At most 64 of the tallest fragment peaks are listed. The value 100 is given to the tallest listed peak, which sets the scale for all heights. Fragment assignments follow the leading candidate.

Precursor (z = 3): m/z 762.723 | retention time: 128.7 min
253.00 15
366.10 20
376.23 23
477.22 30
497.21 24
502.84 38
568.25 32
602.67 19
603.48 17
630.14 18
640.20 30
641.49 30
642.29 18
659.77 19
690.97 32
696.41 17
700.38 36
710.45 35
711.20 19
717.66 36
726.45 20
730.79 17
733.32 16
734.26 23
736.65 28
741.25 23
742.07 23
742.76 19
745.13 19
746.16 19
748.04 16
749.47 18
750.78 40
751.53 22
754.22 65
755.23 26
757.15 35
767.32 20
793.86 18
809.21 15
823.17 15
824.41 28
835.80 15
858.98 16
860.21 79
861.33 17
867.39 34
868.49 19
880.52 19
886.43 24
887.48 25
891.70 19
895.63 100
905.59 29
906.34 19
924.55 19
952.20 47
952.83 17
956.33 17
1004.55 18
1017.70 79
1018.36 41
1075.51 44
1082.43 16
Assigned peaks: {"y1": 376.23, "y2": 477.22, "y3": 640.20, "y5": 867.39, "y6": 1004.55, "y6++": 502.84, "y8++": 602.67, "y10++": 717.66, "y12++": 860.21, "y13++": 895.63, "y14++": 952.20, "y15++": 1017.70, "y16++": 1075.51, "b2": 253.00, "b4": 497.21, "b5": 568.25, "b9": 1082.43, "b12++": 710.45, "b15++": 905.59, "b16++": 956.33, "b3-H2O": 366.10, "y4 or b6": 754.22, "y11++ or b13++": 767.32, "y5 M+1": 868.49}
Assignment: HDMLAWVNDSLHLNYTK[+229.1629]
Confidence: 0.99
PTMs: a TMT 6/10/11-plex tag on K17
Chemical formula: C100[13C]4H157N26[15N]O29S
Monoisotopic mass: 2285.1466 Da
Matched intensity: 50%
Bond coverage: 12 of 16
Protein: Microtubule-associated protein RP/EB family member 3 (MAPRE3, Q9UPY8)
Precursor neutral mass: 2285.147 Da

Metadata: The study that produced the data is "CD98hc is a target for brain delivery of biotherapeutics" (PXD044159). The biological material was derived from Homo sapiens. Proteins were subjected to digestion with trypsin. Mass spectrometer: Orbitrap Fusion. Fragmentation method: CID. Low-resolution MS/MS; allow 0.5 m/z on fragment masses.